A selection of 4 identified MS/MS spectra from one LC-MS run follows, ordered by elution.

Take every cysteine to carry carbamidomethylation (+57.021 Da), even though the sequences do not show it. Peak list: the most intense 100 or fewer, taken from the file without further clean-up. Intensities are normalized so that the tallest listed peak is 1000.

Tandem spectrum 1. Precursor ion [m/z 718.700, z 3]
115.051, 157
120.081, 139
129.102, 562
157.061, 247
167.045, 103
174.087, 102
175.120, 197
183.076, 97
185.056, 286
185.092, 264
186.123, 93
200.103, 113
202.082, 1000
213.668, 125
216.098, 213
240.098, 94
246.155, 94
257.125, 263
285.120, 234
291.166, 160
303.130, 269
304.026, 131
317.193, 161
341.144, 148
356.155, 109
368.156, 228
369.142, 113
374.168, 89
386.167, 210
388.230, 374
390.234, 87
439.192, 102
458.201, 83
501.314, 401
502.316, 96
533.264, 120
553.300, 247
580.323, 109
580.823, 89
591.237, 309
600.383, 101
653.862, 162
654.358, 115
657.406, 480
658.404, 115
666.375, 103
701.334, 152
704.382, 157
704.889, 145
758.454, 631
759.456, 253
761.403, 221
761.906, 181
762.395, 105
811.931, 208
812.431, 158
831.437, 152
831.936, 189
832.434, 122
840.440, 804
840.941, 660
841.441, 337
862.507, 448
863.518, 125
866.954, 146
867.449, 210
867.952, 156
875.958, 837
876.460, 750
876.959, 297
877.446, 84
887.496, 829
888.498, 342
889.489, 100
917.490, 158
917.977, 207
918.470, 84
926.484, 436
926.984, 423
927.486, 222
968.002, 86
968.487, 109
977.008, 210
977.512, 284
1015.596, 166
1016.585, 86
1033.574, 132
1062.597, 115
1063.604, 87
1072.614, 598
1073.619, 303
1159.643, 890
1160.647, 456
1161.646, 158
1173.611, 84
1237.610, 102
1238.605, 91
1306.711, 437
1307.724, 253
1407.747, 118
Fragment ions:
175.120: y1 +R
246.155: y2 +A
317.193: y3 +A
388.230: y4 +A
501.314: y5 +I
600.383: y6 +V
657.406: y7 +G
758.454: y8 +T
887.496: y9 +E
1015.596: y10 +K
1072.614: y11 +G
1159.643: y12 +S
580.323: y12^2
1306.711: y13 +F
653.862: y13^2
1407.747: y14 +T
704.382: y14^2
761.403: y15^2 +N
811.931: y16^2 +T
840.440: y17^2 +G
875.958: y18^2 +A
926.484: y19^2 +T
977.008: y20^2 +T
202.082: b2 +SN
303.130: b3 +T
831.437: y17-H2O^2
831.936: y17-NH3^2
866.954: y18-H2O^2
867.449: y18-NH3^2
917.977: y19-NH3^2
968.002: y20-H2O^2
968.487: y20-NH3^2
185.056: b2-NH3
285.120: b3-H2O
386.167: b4-H2O
174.087: a2
186.123: int GK
216.098: int NT
374.168: int GTNT
120.081: F immonium
502.316: y5 iso1
580.823: y12^2 iso1
654.358: y13^2 iso1
658.404: y7 iso1
704.889: y14^2 iso1
759.456: y8 iso1
761.906: y15^2 iso1
812.431: y16^2 iso1
832.434: y17-NH3^2 iso1
840.941: y17^2 iso1
841.441: y17^2 iso2
867.952: y18-NH3^2 iso1
876.460: y18^2 iso1
876.959: y18^2 iso2
888.498: y9 iso1
926.984: y19^2 iso1
927.486: y19^2 iso2
977.512: y20^2 iso1
1073.619: y11 iso1
1160.647: y12 iso1
1161.646: y12 iso2
1307.724: y13 iso1
First choice: SNTTAGTNTFSGKETGVIAAAR
ID confidence: very strong
Mods: none
Share of listed intensity explained: 76%
Probable co-eluting peptide: AQGM(ox)GNPVIYVGSK (2+), giving b2 200.103, b3 257.125, y3 291.166, y4 390.234, y5 553.300, y8 862.507, y10 1033.574

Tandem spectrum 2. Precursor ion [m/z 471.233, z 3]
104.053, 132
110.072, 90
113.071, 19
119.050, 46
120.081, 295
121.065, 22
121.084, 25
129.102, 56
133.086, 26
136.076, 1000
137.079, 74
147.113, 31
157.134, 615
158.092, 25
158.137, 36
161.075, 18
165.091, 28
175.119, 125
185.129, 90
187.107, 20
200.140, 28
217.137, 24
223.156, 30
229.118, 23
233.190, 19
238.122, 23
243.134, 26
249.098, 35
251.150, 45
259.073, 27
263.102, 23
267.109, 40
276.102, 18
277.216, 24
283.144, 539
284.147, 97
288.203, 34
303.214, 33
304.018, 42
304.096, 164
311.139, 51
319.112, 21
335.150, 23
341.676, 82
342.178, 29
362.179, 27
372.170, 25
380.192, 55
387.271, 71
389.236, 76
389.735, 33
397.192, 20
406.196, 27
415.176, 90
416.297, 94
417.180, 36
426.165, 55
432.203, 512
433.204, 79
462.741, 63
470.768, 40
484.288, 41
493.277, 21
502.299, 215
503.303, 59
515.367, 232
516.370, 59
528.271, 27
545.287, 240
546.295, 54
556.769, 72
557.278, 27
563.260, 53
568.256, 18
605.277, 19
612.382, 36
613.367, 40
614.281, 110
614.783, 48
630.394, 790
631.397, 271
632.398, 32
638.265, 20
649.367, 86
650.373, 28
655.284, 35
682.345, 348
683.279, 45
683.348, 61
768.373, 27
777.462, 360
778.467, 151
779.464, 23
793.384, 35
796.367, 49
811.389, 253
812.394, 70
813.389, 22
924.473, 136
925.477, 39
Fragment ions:
175.119: y1 +R
335.150: y2 +C
432.203: y3 +P
545.287: y4 +L
682.345: y5 +H
341.676: y5^2
811.389: y6 +E
406.196: y6^2
924.473: y7 +L
462.741: y7^2
556.769: y9^2 +GM
614.281: y10^2 +D
185.129: b2 +AI
158.092: y1-NH3
415.176: y3-NH3
793.384: y6-H2O
397.192: y6-H2O^2
605.277: y10-H2O^2
157.134: a2
304.096: int DGM
380.192: int LEH
417.180: int IDGM
493.277: int LEHL
104.053: M immonium
110.072: H immonium
158.137: a2 iso1
342.178: y5^2 iso1
433.204: y3 iso1
546.295: y4 iso1
614.783: y10^2 iso1
683.348: y5 iso1
812.394: y6 iso1
925.477: y7 iso1
First choice: AIDGMLEHLPCR
ID confidence: very strong
Mods: only the fixed ones
Share of listed intensity explained: 39%

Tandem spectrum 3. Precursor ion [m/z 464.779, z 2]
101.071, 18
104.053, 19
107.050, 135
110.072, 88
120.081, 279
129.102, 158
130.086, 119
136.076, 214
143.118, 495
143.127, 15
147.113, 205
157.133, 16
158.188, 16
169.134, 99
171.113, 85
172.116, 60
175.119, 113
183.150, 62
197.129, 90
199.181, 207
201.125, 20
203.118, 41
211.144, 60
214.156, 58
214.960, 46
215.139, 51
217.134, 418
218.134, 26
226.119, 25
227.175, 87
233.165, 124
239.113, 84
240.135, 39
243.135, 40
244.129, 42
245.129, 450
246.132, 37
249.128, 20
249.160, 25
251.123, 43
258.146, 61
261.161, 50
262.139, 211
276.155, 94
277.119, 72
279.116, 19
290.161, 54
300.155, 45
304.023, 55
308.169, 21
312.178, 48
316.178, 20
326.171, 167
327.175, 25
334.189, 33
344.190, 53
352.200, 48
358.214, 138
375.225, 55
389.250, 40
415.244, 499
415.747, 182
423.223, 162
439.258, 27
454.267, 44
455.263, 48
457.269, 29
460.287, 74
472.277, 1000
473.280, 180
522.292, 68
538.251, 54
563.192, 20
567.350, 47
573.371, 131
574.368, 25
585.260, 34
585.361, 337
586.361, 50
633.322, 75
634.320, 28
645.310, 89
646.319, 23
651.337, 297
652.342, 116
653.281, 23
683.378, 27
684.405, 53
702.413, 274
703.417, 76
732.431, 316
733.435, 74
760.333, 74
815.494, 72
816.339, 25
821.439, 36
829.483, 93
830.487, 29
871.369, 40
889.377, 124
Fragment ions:
147.113: y1 +K
262.139: y2 +D
375.225: y3 +L
472.277: y4 +P
585.361: y5 +I
732.431: y6 +F
829.483: y7 +P
415.244: y7^2
197.129: b2 +VP
129.102: y1-H2O
130.086: y1-NH3
244.129: y2-H2O
454.267: y4-H2O
567.350: y5-H2O
169.134: a2
326.171: int PLD
358.214: int PFI
439.258: int IPLD
455.263: int PFIP
683.378: int PFIPLD
120.081: F immonium
327.175: int PLD iso1
415.747: y7^2 iso1
473.280: y4 iso1
586.361: y5 iso1
733.435: y6 iso1
830.487: y7 iso1
First choice: VPFIPLDK
ID confidence: very strong
Mods: none
Share of listed intensity explained: 43%

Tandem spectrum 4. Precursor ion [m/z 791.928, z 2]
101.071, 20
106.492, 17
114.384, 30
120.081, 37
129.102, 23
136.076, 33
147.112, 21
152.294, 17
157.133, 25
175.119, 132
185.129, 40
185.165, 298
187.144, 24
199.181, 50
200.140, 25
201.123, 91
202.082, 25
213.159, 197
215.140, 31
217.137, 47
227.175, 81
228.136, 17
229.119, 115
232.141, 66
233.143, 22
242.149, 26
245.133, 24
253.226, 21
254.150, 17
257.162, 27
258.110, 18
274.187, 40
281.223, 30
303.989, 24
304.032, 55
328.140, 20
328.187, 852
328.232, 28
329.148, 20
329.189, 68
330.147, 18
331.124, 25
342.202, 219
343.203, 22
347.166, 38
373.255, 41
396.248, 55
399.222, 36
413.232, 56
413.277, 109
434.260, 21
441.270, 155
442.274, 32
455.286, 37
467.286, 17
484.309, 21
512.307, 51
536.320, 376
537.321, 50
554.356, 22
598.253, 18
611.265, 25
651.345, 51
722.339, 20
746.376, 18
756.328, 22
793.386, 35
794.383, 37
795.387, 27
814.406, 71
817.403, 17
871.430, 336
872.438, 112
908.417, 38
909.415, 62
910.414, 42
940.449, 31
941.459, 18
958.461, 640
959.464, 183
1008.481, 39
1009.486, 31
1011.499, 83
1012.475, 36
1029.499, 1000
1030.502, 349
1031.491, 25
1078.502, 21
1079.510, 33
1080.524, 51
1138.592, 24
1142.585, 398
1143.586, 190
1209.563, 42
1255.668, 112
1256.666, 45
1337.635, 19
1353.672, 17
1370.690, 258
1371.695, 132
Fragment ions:
175.119: y1 +R
274.187: y2 +V
373.255: y3 +V
536.320: y4 +Y
651.345: y5 +D
814.406: y6 +Y
871.430: y7 +G
958.461: y8 +S
1029.499: y9 +A
1142.585: y10 +L
1255.668: y11 +L
1370.690: y12 +D
213.159: b2 +IV
328.187: b3 +D
441.270: b4 +L
554.356: b5 +L
257.162: y2-NH3
940.449: y8-H2O
1012.475: y9-NH3
1353.672: y12-NH3
185.165: a2
413.277: a4
157.133: int LA-CO
185.129: int LA
199.181: int LL-CO
201.123: int DL-CO
227.175: int LL
229.119: int DL
342.202: int DLL
136.076: Y immonium
329.189: b3 iso1
343.203: int DLL iso1
442.274: b4 iso1
537.321: y4 iso1
872.438: y7 iso1
941.459: y8-H2O iso1
959.464: y8 iso1
1030.502: y9 iso1
1143.586: y10 iso1
1256.666: y11 iso1
1371.695: y12 iso1
First choice: IVDLLASGYDYVVR
ID confidence: very strong
Mods: none
Share of listed intensity explained: 80%

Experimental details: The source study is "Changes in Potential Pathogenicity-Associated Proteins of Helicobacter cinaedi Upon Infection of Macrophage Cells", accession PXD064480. Sampled organism(s): Helicobacter cinaedi CCUG 18818 = ATCC BAA-847. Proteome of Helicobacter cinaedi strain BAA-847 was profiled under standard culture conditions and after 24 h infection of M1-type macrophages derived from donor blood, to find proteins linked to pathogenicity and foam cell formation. Bacterial cells lysed in SDS/urea, reduced with DTT, alkylated with iodoacetamide, trypsin digested, StageTip desalted; nanoLC on 50 cm C18 column, Q Exactive HF-X DDA top-15 HCD; Mascot and X! Tandem search. Sample details: strain: ATCC BAA-847. The protease here was trypsin.